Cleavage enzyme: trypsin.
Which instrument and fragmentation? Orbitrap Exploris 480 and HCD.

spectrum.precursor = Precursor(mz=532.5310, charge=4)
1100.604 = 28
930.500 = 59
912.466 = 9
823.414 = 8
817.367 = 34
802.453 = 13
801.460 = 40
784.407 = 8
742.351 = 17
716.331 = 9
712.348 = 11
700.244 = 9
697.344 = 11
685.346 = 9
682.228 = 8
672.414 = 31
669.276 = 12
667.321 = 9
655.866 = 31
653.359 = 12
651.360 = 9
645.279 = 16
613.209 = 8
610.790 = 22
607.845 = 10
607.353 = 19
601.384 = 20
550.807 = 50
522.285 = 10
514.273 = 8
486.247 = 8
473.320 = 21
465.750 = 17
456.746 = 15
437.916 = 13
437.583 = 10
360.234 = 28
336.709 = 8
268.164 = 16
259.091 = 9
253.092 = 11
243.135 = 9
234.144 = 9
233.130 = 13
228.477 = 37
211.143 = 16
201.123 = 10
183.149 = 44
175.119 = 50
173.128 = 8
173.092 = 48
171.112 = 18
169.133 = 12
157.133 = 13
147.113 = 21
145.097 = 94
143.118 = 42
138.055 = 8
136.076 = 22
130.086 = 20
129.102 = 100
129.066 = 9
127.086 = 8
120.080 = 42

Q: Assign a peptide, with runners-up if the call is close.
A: TAGQKDSEPLGIEEAQIGKR
Est. probability: 0.99

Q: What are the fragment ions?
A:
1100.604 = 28 y10
930.500 = 59 y8
912.466 = 9 ?
823.414 = 8 ?
817.367 = 34 b8
802.453 = 13 ?
801.460 = 40 y7
784.407 = 8 ?
742.351 = 17 ?
716.331 = 9 ?
712.348 = 11 ?
700.244 = 9 ?
697.344 = 11 ?
685.346 = 9 ?
682.228 = 8 ?
672.414 = 31 y6
669.276 = 12 ?
667.321 = 9 ?
655.866 = 31 y12++
653.359 = 12 ?
651.360 = 9 ?
645.279 = 16 ?
613.209 = 8 ?
610.790 = 22 ?
607.845 = 10 ?
607.353 = 19 y11++
601.384 = 20 y5
550.807 = 50 y10++
522.285 = 10 ?
514.273 = 8 ?
486.247 = 8 ?
473.320 = 21 y4
465.750 = 17 y8++
456.746 = 15 y8-H2O++
437.916 = 13 y12+++ M+1
437.583 = 10 y12+++
360.234 = 28 y3
336.709 = 8 y6++
268.164 = 16 internal PLG
259.091 = 9 internal EE
253.092 = 11 ?
243.135 = 9 internal IE
234.144 = 9 ?
233.130 = 13 ?
228.477 = 37 ?
211.143 = 16 internal PL
201.123 = 10 ?
183.149 = 44 internal PL-CO
175.119 = 50 y1
173.128 = 8 ?
173.092 = 48 b2
171.112 = 18 internal LG
169.133 = 12 ?
157.133 = 13 ?
147.113 = 21 ?
145.097 = 94 a2
143.118 = 42 internal LG-CO
138.055 = 8 ?
136.076 = 22 ?
130.086 = 20 ?
129.102 = 100 ?
129.066 = 9 internal AG
127.086 = 8 ?
120.080 = 42 ?

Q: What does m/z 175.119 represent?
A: The peak at m/z 175.119 is y1: the last residue (R), charge 1+.

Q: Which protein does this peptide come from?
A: DNA-directed RNA polymerase I subunit RPA1 (POLR1A, O95602), residues 234 to 253.

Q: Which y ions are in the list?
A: y1, y3, y4, y5, y6, y7, y8, y10, y11 and y12.